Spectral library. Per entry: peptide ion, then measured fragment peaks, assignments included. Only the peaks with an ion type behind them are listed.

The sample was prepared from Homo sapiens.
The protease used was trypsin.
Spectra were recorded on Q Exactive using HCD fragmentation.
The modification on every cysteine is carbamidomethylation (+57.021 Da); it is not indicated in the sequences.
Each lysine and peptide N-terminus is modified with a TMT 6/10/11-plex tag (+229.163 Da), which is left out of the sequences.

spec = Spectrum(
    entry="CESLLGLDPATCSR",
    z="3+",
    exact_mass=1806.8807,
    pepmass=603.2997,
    msms={141.1018: (8, "int. PA-CO"), 143.1176: (15, "int. LG-CO"), 158.0921: (8, "y1-NH3"), 169.0967: (9, "int. PA"), 171.1125: (12, "int. LG"), 175.1186: (29, "y1"), 230.1694: (36, "intact tag"), 262.1501: (8, "y2"), 346.1620: (11, "y6(2+)"), 390.1993: (13, "b1"), 405.1538: (9, "y3-NH3"), 491.2478: (7, "a2"), 519.2419: (23, "b2"), 523.2280: (28, "y4"), 578.2787: (4, "a3"), 588.2621: (17, "b3-H2O"), 594.2651: (22, "y5"), 606.2738: (56, "b3"), 673.3065: (4, "y6-H2O"), 674.2914: (4, "y6-NH3"), 691.3153: (100, "y6"), 691.3639: (14, "a4"), 701.3506: (7, "b4-H2O"), 719.3578: (68, "b4"), 806.3435: (9, "y7"), 832.4422: (20, "b5"), 889.4606: (36, "b6"), 1117.5701: (4, "b8")}
)
How sure: near certain, 99%

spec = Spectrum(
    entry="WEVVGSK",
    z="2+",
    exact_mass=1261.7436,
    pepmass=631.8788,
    msms={159.0915: (2, "immonium W"), 230.1700: (100, "intact tag"), 376.2755: (38, "y1"), 388.2538: (9, "a1"), 416.2467: (14, "b1"), 463.3076: (10, "y2"), 517.2962: (13, "a2"), 520.3291: (43, "y3"), 545.2920: (49, "b2"), 616.3663: (6, "a3"), 619.3974: (31, "y4"), 622.8718: (5, "precursor-H2O(2+)"), 644.3608: (30, "b3"), 718.4659: (19, "y5"), 743.4277: (18, "b4"), 800.4562: (6, "b5"), 847.5089: (14, "y6")}
)
How sure: near certain, 99%